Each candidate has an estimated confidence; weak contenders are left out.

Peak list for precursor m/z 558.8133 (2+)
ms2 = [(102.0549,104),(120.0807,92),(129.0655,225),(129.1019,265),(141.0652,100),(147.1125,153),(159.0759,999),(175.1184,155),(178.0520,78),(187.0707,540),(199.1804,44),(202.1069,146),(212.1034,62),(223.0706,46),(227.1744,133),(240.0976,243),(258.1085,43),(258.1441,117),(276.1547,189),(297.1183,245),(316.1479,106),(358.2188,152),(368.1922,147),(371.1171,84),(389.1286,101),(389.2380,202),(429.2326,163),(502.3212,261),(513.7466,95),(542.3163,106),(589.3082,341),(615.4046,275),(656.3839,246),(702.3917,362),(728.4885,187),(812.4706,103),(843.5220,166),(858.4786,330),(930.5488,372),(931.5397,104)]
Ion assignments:
y1 +K	147.1125
y2 +E	276.1547
y3 +L	389.2380
y4 +L	502.3212
y5 +I	615.4046
y6 +I	728.4885
y7 +D	843.5220
y8 +S	930.5488
b2 +DA	187.0707
b4 +SD	389.1286
y1-H2O	129.1019
y2-H2O	258.1441
b4-H2O	371.1171
a2	159.0759
internal II-CO	199.1804
internal II	227.1744
internal SDI	316.1479
internal SDII	429.2326
imm(E)	102.0549
Putative peptide: DASDIILLEK, 99%
Modified residues: none | Elemental formula: C49H85N11O18 | Theoretical neutral mass: 1115.6074 Da | Mass error: +4.2 ppm | Share of listed intensity explained: 57% | Cleavages seen: 8 of 9 | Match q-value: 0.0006 | Protein: Magnesium-transporting ATPase, P-type 1 (DDB_G0268810, Q55EN7) | Position in protein: 722-731 | Organism: Dictyostelium discoideum | Measured neutral mass: 1115.612 Da | Stretches of unproven order: D1-A2

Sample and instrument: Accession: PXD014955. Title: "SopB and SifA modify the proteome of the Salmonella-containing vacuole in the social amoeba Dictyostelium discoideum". The study's record names Dictyostelium discoideum and Salmonella enterica subsp. enterica serovar Typhimurium str. 14028S. Sample conditions: fraction: gel slice 1. Digested with trypsin. The fragmentation method was HCD, and the measurements were made on Q Exactive.